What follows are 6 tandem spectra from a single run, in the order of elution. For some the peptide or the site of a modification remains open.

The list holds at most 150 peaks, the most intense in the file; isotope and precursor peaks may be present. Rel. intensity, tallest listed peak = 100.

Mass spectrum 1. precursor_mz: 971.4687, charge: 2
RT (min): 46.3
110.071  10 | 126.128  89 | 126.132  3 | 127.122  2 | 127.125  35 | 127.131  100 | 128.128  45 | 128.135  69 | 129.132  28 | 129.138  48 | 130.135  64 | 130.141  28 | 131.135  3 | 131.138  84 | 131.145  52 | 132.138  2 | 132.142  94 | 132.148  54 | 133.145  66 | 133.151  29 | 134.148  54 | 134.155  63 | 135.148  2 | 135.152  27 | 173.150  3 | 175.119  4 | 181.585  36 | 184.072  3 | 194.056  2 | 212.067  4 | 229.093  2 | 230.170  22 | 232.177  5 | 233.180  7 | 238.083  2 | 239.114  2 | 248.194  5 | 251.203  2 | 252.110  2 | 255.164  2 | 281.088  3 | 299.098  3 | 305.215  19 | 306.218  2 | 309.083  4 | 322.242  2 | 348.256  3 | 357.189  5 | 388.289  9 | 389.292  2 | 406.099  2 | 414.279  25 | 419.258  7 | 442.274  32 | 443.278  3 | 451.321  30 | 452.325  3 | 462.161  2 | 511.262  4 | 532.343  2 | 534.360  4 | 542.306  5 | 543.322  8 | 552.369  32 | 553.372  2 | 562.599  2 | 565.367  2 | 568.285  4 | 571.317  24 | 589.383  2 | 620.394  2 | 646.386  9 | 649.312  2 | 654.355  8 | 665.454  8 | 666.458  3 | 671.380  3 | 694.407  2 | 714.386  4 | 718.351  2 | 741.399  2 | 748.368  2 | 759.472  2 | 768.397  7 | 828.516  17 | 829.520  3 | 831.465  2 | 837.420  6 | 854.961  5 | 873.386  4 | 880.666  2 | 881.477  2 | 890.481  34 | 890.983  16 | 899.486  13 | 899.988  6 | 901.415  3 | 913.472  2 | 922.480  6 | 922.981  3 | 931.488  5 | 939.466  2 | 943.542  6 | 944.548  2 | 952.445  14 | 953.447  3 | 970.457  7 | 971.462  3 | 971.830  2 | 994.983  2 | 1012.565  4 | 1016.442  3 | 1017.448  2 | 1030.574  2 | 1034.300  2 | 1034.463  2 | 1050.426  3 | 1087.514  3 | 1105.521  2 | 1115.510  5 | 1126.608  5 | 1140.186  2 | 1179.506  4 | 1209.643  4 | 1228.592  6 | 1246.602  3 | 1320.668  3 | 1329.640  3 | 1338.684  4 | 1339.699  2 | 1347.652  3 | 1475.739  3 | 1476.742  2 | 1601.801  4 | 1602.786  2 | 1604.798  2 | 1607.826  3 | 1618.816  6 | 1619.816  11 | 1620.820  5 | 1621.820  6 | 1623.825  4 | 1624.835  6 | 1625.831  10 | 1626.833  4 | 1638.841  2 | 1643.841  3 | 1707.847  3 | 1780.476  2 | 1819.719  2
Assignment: [+304.2071]-HEM[+15.9949]NS[+79.9663]DYITK[+304.2071]
ID confidence: 0.99
Runners-up: none in contention
Theoretical neutral mass: 1940.9200 Da; Precursor error: +1.5 ppm; Protein: Uncharacterized protein (PF3D7_1014900, Q8IJP6); Species: Plasmodium falciparum; Residues the ladder does not order: N4-S5
Annotated peaks:
ion	m/z
y1	451.321
y2	552.369
y3	665.454
y4	828.516
y5	943.542
b1	442.274
b2	571.317
b3	718.351
y2-H2O	534.360
y6-H3PO4	1012.565
y7-H3PO4	1126.608
b3-CH4SO	654.355
b4-CH4SO	768.397
b5-H3PO4	901.415
b6-H3PO4	1016.442
b6-CH4SO	1050.426
b7-H3PO4	1179.506
a1	414.279
a2	543.322
p-H3PO4++	922.480
p-CH4SO++	939.466
H immonium	110.071
cleaved tag	305.215
reporter	126.128
reporter	126.132
reporter	127.122
reporter	127.125
reporter	127.131
reporter	128.128
reporter	128.135
reporter	129.132
reporter	129.138
reporter	130.135
reporter	130.141
reporter	131.135
reporter	131.138
reporter	131.145
reporter	132.138
reporter	132.142
reporter	132.148
reporter	133.145
reporter	133.151
reporter	134.148
reporter	134.155
reporter	135.148
reporter	135.152
cleaved tag iso1	306.218
b1 iso1	443.278
y1 iso1	452.325
y2 iso1	553.372
y3 iso1	666.458
y4 iso1	829.520
p-H3PO4++ iso1	922.981
y5 iso1	944.548
b6-H3PO4 iso1	1017.448

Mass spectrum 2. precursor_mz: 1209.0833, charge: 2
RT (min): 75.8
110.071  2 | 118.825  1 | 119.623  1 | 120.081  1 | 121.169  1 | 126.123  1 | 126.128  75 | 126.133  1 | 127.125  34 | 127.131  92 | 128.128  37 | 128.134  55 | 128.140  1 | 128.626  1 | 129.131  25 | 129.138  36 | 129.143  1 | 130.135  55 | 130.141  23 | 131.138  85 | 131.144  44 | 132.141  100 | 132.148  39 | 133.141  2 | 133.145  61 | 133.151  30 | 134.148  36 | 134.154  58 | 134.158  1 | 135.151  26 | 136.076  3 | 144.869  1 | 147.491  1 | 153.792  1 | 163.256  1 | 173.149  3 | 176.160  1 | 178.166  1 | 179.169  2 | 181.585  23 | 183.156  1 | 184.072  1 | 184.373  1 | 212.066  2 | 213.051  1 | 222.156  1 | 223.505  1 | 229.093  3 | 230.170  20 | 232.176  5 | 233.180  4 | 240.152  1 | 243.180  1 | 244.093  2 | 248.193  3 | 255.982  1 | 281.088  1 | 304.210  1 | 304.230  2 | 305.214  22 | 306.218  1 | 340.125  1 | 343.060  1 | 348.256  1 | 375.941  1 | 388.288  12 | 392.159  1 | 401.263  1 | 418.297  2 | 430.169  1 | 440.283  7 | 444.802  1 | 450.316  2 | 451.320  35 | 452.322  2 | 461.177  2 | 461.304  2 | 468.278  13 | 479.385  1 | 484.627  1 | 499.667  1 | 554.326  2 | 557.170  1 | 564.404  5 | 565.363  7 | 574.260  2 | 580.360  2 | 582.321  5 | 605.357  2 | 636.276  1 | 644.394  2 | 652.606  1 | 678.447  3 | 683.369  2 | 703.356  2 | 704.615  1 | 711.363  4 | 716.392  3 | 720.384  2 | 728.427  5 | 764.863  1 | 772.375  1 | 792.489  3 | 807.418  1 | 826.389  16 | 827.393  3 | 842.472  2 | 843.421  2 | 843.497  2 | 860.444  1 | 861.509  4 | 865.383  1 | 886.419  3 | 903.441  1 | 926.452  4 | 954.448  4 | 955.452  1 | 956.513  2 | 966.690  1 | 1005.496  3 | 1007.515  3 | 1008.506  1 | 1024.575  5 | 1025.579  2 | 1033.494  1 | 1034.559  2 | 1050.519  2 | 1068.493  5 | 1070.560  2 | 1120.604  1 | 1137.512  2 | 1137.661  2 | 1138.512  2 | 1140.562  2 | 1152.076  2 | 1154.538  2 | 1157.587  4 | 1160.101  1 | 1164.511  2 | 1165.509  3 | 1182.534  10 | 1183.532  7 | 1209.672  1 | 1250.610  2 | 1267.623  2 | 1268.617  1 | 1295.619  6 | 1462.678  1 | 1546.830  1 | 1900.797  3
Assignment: [+304.2071]-YNEDQNNIYS[+79.9663]NNIK[+304.2071]
ID confidence: 0.99
Runners-up: none in contention
Theoretical neutral mass: 2416.1557 Da; Precursor error: -1.5 ppm; Protein: Uncharacterized protein (PF3D7_1442400, Q8IL47); Species: Plasmodium falciparum; Residues the ladder does not order: Y9-S10
Annotated peaks:
ion	m/z
y1	451.320
y2	564.404
y3	678.447
y4	792.489
b1	468.278
b2	582.321
b3	711.363
b4	826.389
b5	954.448
b6	1068.493
b7	1182.534
b8	1295.619
y5-H3PO4	861.509
y6-H3PO4	1024.575
y7-H3PO4	1137.661
b7-NH3	1165.509
a1	440.283
a2	554.326
a3	683.369
a5	926.452
a7	1154.538
a8	1267.623
p-H3PO4++	1160.101
Y immonium	136.076
cleaved tag	305.214
reporter	126.123
reporter	126.128
reporter	126.133
reporter	127.125
reporter	127.131
reporter	128.128
reporter	128.134
reporter	128.140
reporter	129.131
reporter	129.138
reporter	129.143
reporter	130.135
reporter	130.141
reporter	131.138
reporter	131.144
reporter	132.141
reporter	132.148
reporter	133.141
reporter	133.145
reporter	133.151
reporter	134.148
reporter	134.154
reporter	134.158
reporter	135.151
cleaved tag iso1	306.218
y1 iso1	452.322
b4 iso1	827.393
b5 iso1	955.452
y6-H3PO4 iso1	1025.579
b7 iso1	1183.532
a8 iso1	1268.617

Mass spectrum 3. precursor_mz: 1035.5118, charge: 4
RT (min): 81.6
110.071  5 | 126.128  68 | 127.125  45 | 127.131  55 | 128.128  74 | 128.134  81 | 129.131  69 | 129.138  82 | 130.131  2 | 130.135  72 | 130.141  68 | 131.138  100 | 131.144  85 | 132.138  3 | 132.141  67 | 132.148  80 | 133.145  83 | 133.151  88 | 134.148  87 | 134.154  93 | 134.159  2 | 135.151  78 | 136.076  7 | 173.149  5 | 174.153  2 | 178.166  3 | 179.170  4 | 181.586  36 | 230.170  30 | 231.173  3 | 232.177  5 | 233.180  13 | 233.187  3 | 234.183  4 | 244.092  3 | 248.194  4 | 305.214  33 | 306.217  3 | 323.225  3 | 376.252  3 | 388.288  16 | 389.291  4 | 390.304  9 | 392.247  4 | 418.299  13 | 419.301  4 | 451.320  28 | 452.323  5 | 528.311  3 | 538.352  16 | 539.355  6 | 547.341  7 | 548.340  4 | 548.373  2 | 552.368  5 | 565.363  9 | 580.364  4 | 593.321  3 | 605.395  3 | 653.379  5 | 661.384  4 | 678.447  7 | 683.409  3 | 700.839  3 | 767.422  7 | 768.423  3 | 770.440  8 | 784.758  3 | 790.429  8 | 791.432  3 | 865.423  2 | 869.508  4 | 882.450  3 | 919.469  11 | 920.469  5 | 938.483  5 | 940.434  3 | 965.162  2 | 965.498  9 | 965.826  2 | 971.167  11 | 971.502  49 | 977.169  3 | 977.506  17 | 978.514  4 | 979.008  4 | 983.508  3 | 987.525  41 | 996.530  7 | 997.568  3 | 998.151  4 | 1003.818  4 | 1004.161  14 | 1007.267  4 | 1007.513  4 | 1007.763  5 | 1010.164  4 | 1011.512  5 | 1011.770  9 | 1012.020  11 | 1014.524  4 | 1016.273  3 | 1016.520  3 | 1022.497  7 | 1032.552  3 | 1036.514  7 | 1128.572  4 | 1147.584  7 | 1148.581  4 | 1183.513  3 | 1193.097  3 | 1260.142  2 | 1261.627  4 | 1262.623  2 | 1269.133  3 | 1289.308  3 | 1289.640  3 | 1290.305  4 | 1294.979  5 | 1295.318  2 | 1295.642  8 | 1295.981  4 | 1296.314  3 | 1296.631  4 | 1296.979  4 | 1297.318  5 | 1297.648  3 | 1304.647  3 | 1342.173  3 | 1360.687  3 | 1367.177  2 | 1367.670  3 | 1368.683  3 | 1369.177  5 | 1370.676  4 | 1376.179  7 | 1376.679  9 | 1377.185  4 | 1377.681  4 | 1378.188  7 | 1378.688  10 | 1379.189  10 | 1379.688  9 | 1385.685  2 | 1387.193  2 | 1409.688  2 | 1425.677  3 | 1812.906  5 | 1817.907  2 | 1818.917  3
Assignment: [+304.2071]-IENEELNNVES[+79.9663]DK[+304.2071]YK[+304.2071]SENEDNDSK[+304.2071]
ID confidence: 0.40
Runners-up: [+304.2071]-IENEELNNVESDK[+304.2071]YK[+304.2071]S[+79.9663]ENEDNDSK[+304.2071] (confidence 0.35); [+304.2071]-IENEELNNVESDK[+304.2071]Y[+79.9663]K[+304.2071]SENEDNDSK[+304.2071] (confidence 0.15)
Same sequence; the site is what is uncertain.
Annotated peaks (top candidate):
ion	m/z
y1	451.320
y2	538.352
y3	653.379
y4	767.422
y5	882.450
b1	418.299
b2	547.341
b3	661.384
b4	790.429
b5	919.469
b6	1032.552
y5-NH3	865.423
a1	390.304
Y immonium	136.076
cleaved tag	305.214
reporter	126.128
reporter	127.125
reporter	127.131
reporter	128.128
reporter	128.134
reporter	129.131
reporter	129.138
reporter	130.131
reporter	130.135
reporter	130.141
reporter	131.138
reporter	131.144
reporter	132.138
reporter	132.141
reporter	132.148
reporter	133.145
reporter	133.151
reporter	134.148
reporter	134.154
reporter	134.159
reporter	135.151
cleaved tag iso1	306.217
b1 iso1	419.301
y1 iso1	452.323
y2 iso1	539.355
b2 iso1	548.340
y4 iso1	768.423
b4 iso1	791.432
b5 iso1	920.469

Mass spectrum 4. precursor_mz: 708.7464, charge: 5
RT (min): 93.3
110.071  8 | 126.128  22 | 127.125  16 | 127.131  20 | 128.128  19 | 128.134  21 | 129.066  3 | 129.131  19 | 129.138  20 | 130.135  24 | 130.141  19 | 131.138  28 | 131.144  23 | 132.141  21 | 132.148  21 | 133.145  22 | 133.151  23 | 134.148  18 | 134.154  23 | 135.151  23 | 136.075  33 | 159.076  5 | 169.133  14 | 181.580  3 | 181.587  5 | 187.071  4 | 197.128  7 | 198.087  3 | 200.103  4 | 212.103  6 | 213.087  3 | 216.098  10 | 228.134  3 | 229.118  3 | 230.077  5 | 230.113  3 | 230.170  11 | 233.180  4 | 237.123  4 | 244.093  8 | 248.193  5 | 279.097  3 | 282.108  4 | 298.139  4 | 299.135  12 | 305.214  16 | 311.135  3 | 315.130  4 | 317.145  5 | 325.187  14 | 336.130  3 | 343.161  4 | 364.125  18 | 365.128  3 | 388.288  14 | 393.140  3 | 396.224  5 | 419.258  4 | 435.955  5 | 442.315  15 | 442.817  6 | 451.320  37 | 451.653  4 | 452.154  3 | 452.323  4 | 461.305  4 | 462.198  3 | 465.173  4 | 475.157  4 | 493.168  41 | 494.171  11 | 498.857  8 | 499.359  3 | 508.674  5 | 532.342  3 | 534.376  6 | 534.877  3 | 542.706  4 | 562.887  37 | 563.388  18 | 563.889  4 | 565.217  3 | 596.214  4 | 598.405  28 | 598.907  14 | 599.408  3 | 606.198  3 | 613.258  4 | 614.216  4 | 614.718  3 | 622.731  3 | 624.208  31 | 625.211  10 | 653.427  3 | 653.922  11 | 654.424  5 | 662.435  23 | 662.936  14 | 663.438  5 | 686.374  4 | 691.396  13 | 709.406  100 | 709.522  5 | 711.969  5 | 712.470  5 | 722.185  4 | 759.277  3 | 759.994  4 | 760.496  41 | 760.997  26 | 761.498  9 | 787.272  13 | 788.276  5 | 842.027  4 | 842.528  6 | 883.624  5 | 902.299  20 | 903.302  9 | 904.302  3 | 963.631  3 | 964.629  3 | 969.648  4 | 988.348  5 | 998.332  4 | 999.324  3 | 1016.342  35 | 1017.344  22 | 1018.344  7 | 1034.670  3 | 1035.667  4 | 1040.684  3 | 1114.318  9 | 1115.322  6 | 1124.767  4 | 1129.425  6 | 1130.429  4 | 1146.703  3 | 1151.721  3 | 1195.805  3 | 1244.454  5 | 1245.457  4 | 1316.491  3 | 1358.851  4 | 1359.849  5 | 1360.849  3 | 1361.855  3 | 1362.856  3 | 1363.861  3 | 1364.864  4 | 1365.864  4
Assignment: [+42.0106]-S[+79.9663]DHEMYDNIDAGASQTYPVQAGAIK[+304.2071]K[+304.2071]
ID confidence: 0.99
Runners-up: none in contention
Theoretical neutral mass: 3538.6937 Da; Precursor error: +0.6 ppm; Protein: Eukaryotic translation initiation factor 5A (PF3D7_1204300, Q8I603); Species: Plasmodium falciparum; Residues the ladder does not order: S1-M5, Y6-N8, I9-T16
Annotated peaks:
ion	m/z
y1	451.320
y2	883.624
y2++	442.315
y3++	498.857
y4++	534.376
y5	1124.767
y5++	562.887
y6	1195.805
y6++	598.405
y7++	662.435
y8++	711.969
y9++	760.496
y10++	842.027
b5	722.185
b8	1114.318
y7-NH3++	653.922
b3-H3PO4	364.125
b4-H3PO4	493.168
b5-H3PO4	624.208
b6-H3PO4	787.272
b7-H3PO4	902.299
b8-H3PO4	1016.342
b8-H3PO4++	508.674
b9-H3PO4	1129.425
b9-H3PO4++	565.217
b10-H3PO4	1244.454
b10-H3PO4++	622.731
AG internal	129.066
AS internal	159.076
PV-CO internal	169.133
DA internal	187.071
PV internal	197.128
SQ-H2O internal	198.087
QA internal	200.103
QT-H2O internal	212.103
SQ internal	216.098
NI internal	228.134
ID internal	229.118
DN internal	230.077
QT internal	230.113
DAG internal	244.093
YD internal	279.097
SQT-H2O internal	299.135
DAGA internal	315.130
SQT internal	317.145
PVQ internal	325.187
DNI internal	343.161
YDN internal	393.140
PVQA internal	396.224
H immonium	110.071
Y immonium	136.075
cleaved tag	305.214
reporter	126.128
reporter	127.125
reporter	127.131
reporter	128.128
reporter	128.134
reporter	129.131
reporter	129.138
reporter	130.135
reporter	130.141
reporter	131.138
reporter	131.144
reporter	132.141
reporter	132.148
reporter	133.145
reporter	133.151
reporter	134.148
reporter	134.154
reporter	135.151
b3-H3PO4 iso1	365.128
y2++ iso1	442.817
y1 iso1	452.323
b4-H3PO4 iso1	494.171
y3++ iso1	499.359
y4++ iso1	534.877
y5++ iso1	563.388
y5++ iso2	563.889
y6++ iso1	598.907
y6++ iso2	599.408
b5-H3PO4 iso1	625.211
y7-NH3++ iso1	654.424
y7++ iso1	662.936
y7++ iso2	663.438
y8++ iso1	712.470
y9++ iso1	760.997
y9++ iso2	761.498
b6-H3PO4 iso1	788.276
y10++ iso1	842.528
b7-H3PO4 iso1	903.302
b7-H3PO4 iso2	904.302
b8-H3PO4 iso1	1017.344
b8-H3PO4 iso2	1018.344
b8 iso1	1115.322
b9-H3PO4 iso1	1130.429
b10-H3PO4 iso1	1245.457

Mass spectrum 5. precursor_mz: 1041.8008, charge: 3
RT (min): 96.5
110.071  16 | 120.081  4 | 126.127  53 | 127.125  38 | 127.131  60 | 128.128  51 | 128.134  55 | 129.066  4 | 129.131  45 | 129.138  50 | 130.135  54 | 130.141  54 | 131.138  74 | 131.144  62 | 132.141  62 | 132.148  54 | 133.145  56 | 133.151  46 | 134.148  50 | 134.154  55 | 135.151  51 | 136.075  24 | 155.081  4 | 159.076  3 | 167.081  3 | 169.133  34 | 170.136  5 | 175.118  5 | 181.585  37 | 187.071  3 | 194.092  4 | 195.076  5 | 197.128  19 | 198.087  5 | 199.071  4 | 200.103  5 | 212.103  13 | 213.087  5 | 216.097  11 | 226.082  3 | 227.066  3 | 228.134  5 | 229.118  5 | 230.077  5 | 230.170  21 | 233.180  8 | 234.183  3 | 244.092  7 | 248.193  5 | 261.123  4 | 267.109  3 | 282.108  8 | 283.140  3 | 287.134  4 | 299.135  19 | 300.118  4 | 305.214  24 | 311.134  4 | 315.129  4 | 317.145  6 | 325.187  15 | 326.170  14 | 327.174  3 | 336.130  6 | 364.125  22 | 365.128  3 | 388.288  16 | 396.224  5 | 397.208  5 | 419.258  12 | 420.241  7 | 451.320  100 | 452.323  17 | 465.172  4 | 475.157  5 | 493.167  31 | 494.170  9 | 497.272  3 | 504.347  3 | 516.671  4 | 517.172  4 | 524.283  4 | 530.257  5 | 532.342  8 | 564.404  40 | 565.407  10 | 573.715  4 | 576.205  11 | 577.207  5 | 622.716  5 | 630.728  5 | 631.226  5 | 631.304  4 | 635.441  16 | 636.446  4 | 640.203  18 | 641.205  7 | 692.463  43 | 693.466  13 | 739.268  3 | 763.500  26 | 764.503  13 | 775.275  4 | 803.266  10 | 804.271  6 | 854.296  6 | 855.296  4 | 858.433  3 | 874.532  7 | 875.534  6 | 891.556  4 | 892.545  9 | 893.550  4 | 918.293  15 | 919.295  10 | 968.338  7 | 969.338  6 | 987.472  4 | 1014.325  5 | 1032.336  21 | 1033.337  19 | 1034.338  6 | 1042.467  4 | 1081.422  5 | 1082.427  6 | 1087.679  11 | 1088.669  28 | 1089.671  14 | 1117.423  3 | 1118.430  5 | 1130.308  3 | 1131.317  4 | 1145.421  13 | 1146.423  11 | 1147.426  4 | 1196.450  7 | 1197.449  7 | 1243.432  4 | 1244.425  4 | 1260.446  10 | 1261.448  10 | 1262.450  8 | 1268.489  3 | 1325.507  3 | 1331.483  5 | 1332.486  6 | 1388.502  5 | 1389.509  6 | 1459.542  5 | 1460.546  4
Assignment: [+42.0106]-S[+79.9663]DHEM[+15.9949]YDNIDAGASQTYPVQAGAIK[+304.2071]
ID confidence: 0.99
Runners-up: none in contention
Theoretical neutral mass: 3122.3865 Da; Precursor error: -1.9 ppm; Protein: Eukaryotic translation initiation factor 5A (PF3D7_1204300, Q8I603); Species: Plasmodium falciparum; Residues the ladder does not order: S1-N8, I9-Y17, P18-V19
Annotated peaks:
ion	m/z
y1	451.320
y2	564.404
y3	635.441
y4	692.463
y5	763.500
y6	891.556
y8	1087.679
b8	1130.308
y6-NH3	874.532
b2-H3PO4	227.066
b3-H3PO4	364.125
b4-H3PO4	493.167
b5-H3PO4	640.203
b6-H3PO4	803.266
b7-H3PO4	918.293
b8-H3PO4	1032.336
b8-H3PO4++	516.671
b9-H3PO4	1145.421
b10-H3PO4	1260.446
b10-H3PO4++	630.728
b11-H3PO4	1331.483
b12-H3PO4	1388.502
b13-H3PO4	1459.542
AG internal	129.066
AS internal	159.076
PV-CO internal	169.133
DA internal	187.071
PV internal	197.128
SQ-H2O internal	198.087
QA internal	200.103
SQ internal	216.097
NI internal	228.134
ID internal	229.118
DN internal	230.077
DAG internal	244.092
YP internal	261.123
HE internal	267.109
ASQ internal	287.134
SQT-H2O internal	299.135
DAGA internal	315.129
SQT internal	317.145
PVQ internal	325.187
PVQA internal	396.224
PVQAGA internal	524.283
HEM[+15.9949]Y internal	577.207
H immonium	110.071
Y immonium	136.075
cleaved tag	305.214
reporter	126.127
reporter	127.125
reporter	127.131
reporter	128.128
reporter	128.134
reporter	129.131
reporter	129.138
reporter	130.135
reporter	130.141
reporter	131.138
reporter	131.144
reporter	132.141
reporter	132.148
reporter	133.145
reporter	133.151
reporter	134.148
reporter	134.154
reporter	135.151
PV-CO internal iso1	170.136
b3-H3PO4 iso1	365.128
y1 iso1	452.323
b4-H3PO4 iso1	494.170
b8-H3PO4++ iso1	517.172
y2 iso1	565.407
b10-H3PO4++ iso1	631.226
y3 iso1	636.446
b5-H3PO4 iso1	641.205
y4 iso1	693.466
y5 iso1	764.503
b6-H3PO4 iso1	804.271
y6-NH3 iso1	875.534
b7-H3PO4 iso1	919.295
b8-H3PO4 iso1	1033.337
b8-H3PO4 iso2	1034.338
b8 iso1	1131.317
b9-H3PO4 iso1	1146.423
b9-H3PO4 iso2	1147.426
b10-H3PO4 iso1	1261.448
b10-H3PO4 iso2	1262.450
b11-H3PO4 iso1	1332.486
b12-H3PO4 iso1	1389.509
b13-H3PO4 iso1	1460.546

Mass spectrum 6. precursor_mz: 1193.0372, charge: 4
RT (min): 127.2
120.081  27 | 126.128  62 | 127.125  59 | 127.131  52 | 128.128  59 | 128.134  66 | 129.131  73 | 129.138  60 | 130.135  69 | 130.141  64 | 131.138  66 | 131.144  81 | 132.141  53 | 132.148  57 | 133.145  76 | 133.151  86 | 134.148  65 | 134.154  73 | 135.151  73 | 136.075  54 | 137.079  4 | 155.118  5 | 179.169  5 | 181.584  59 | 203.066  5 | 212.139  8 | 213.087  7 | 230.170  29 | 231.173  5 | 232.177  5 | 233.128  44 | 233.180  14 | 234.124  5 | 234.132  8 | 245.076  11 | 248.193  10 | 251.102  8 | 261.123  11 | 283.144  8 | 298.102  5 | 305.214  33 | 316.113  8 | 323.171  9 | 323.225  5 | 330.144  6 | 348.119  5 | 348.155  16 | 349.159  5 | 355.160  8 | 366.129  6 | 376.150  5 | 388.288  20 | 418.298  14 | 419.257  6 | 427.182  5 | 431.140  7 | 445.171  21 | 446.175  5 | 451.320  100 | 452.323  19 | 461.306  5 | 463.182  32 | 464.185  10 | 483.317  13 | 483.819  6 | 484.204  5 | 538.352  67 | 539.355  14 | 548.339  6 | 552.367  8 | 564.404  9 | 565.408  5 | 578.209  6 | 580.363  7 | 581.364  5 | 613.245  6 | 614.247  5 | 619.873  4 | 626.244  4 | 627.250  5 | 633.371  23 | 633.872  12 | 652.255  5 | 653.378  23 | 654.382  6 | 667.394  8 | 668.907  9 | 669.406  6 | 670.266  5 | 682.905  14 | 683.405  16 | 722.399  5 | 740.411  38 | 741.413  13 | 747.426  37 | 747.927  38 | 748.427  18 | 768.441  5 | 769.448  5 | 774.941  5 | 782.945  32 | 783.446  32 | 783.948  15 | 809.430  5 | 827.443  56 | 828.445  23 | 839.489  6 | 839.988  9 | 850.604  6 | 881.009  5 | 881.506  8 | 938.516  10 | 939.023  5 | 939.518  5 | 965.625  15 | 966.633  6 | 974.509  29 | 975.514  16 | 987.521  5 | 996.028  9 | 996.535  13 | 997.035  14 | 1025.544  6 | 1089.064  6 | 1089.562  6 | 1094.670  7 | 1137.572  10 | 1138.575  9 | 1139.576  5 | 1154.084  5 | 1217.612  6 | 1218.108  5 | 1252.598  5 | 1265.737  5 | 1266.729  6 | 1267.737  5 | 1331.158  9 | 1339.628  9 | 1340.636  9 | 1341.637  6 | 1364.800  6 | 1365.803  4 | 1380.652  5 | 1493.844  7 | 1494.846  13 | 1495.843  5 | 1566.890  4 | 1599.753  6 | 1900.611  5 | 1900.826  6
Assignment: [+304.2071]-LK[+304.2071]DEGNVEALT[+79.9663]DDGEEGS[+79.9663]INEADPYSDYFSSDSK[+304.2071]
ID confidence: 0.90
Runners-up: [+304.2071]-LK[+304.2071]DEGNVEALT[+79.9663]DDGEEGSINEADPY[+79.9663]SDYFSSDSK[+304.2071] (confidence 0.05)
Same sequence; the site is what is uncertain.
Theoretical neutral mass: 4768.1299 Da; Precursor error: -2.1 ppm; Protein: P-type Ca(2+) transporter (serca, E1CC12); Species: Plasmodium falciparum; Residues the ladder does not order: G5-N6, T11-D23, P24-Y25
Annotated peaks (top candidate):
ion	m/z
y1	451.320
y2	538.352
y3	653.378
y4	740.411
y5	827.443
y6	974.509
y7	1137.572
y8	1252.598
y9	1339.628
y11	1599.753
b1	418.298
b2	850.604
b3	965.625
b3++	483.317
b4	1094.670
b6	1265.737
b6++	633.371
b7	1364.800
b7++	682.905
b8	1493.844
b8++	747.426
b9++	782.945
b10++	839.489
y4-H2O	722.399
y5-H2O	809.430
b11-H3PO4++	881.009
b12-H3PO4++	938.516
b13-H3PO4++	996.028
b15-H3PO4++	1089.064
SD internal	203.066
DP internal	213.087
PY-CO internal	233.128
DE internal	245.076
YS internal	251.102
PY internal	261.123
GEE-H2O internal	298.102
GEE internal	316.113
PYS-H2O internal	330.144
YSD-H2O internal	348.119
PYS internal	348.155
YSD internal	366.129
DPY internal	376.150
DGEE internal	431.140
DPYS internal	463.182
K[+304.2071]D internal	548.339
PYSDY internal	626.244
F immonium	120.081
Y immonium	136.075
cleaved tag	305.214
reporter	126.128
reporter	127.125
reporter	127.131
reporter	128.128
reporter	128.134
reporter	129.131
reporter	129.138
reporter	130.135
reporter	130.141
reporter	131.138
reporter	131.144
reporter	132.141
reporter	132.148
reporter	133.145
reporter	133.151
reporter	134.148
reporter	134.154
reporter	135.151
Y immonium iso1	137.079
PY-CO internal iso1	234.132
PYS internal iso1	349.159
y1 iso1	452.323
DPYS internal iso1	464.185
b3++ iso1	483.819
y2 iso1	539.355
b6++ iso1	633.872
y3 iso1	654.382
b7++ iso1	683.405
y4 iso1	741.413
b8++ iso1	747.927
b8++ iso2	748.427
b9++ iso1	783.446
b9++ iso2	783.948
y5 iso1	828.445
b10++ iso1	839.988
b11-H3PO4++ iso1	881.506
b12-H3PO4++ iso1	939.023
b12-H3PO4++ iso2	939.518
b3 iso1	966.633
y6 iso1	975.514
b13-H3PO4++ iso1	996.535
b13-H3PO4++ iso2	997.035
b15-H3PO4++ iso1	1089.562
y7 iso1	1138.575
y7 iso2	1139.576
y9 iso1	1340.636
y9 iso2	1341.637
b7 iso1	1365.803

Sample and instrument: Species sampled: Plasmodium falciparum 3D7. Experimental condition: strain: 3D7; material: schizonts; treatment: compound 2 for 2 h then washout for 15 min; extract: phosphopeptides (SMOAC TiO2 and Fe-NTA), high pH reversed-phase fraction; tmt mix: PKG-GFP control, pkg T695A and pkg T695E lines (rapamycin treated), 3 biological x 2 technical replicates; fraction: 4. The proteins had been digested by trypsin. The instrument was Orbitrap Eclipse, and the fragmentation method was HCD.